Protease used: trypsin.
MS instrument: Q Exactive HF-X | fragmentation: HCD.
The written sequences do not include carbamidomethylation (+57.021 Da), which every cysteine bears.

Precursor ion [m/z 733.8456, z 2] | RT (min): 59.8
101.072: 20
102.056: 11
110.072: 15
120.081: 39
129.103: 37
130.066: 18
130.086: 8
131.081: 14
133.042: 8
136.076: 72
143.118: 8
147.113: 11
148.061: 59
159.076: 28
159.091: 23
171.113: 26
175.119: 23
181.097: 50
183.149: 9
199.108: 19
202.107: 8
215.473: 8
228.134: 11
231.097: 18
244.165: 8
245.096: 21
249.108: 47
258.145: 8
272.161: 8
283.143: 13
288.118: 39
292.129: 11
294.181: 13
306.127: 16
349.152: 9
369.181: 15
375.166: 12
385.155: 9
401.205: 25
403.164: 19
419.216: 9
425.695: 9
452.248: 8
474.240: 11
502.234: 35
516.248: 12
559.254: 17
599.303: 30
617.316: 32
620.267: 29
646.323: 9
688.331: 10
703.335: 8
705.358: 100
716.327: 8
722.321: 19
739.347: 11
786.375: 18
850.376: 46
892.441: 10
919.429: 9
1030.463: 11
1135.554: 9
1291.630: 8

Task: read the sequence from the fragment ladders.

At charge 2+, a precursor m/z of 733.8456 gives a neutral mass of 1465.677 Da.

y ladder as read from the C-terminus, with water plus a proton (19.018) as the base:
y1 148.061: +129.043 = E
y2 249.108: +101.047 = T
y3 306.127: +57.019 = G
y4 419.216: +113.089 = L/I
y6 617.316: +198.100 = a gap that may be P + T (this step gives no order)
y? 1135.554: +518.238 = a gap of unknown composition
Spacing between the final y ion and MH+: 331.13 = a gap of unknown composition

The b series goes from the N-terminus, and its starting value is a proton (1.007):
b2 245.096: +244.089 = a gap that may be D + E, or M(+15.99) + P (this step gives no order)
b4 403.164: +158.068 = a gap that may be A + S, or G + T (this step gives no order)
b5 502.234: +99.070 = V
b6 559.254: +57.020 = G
b7 722.321: +163.067 = Y
b8 850.376: +128.055 = Q

From b 245.096, y 1135.554 and the neutral mass: 87.04 = S
From b 403.164, y 1135.554 and the neutral mass: 71.03 = A

Sequence with mass gaps: [244.089 Da]SAVGYQ[198.100 Da]LGTE. Read L as L or I.

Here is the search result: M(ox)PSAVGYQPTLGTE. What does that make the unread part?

M(ox)P weighs 244.088, for the gap of 244.089.
PT weighs 198.100, for the gap of 198.100.
Its calculated mass is 1465.676 Da, and the precursor gives 1465.677.

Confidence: high, 99%
Assignments:
ion	m/z
y_1	148.061
y_2	249.108
y_3	306.127
y_4	419.216
y_6	617.316
y_11	1135.554
b_2	245.096
b_4	403.164
b_5	502.234
b_6	559.254
b_7	722.321
b_8	850.376
y_2-H2O	231.097
y_3-H2O	288.118
y_4-H2O	401.205
y_6-H2O	599.303
b_2-CH4SO	181.097
b_4-H2O	385.155
b_8-CH4SO	786.375
b_10-H2O	1030.463
a_5	474.240
internal-SA-CO	131.081
internal-AV-CO	143.118
internal-SA	159.076
internal-AV	171.113
internal-PT	199.108
internal-AVG	228.134
internal-SAV	258.145
internal-TLG	272.161
internal-YQ	292.129
internal-GYQ	349.152
imm(Q)	101.072
imm(E)	102.056
imm(Y)	136.076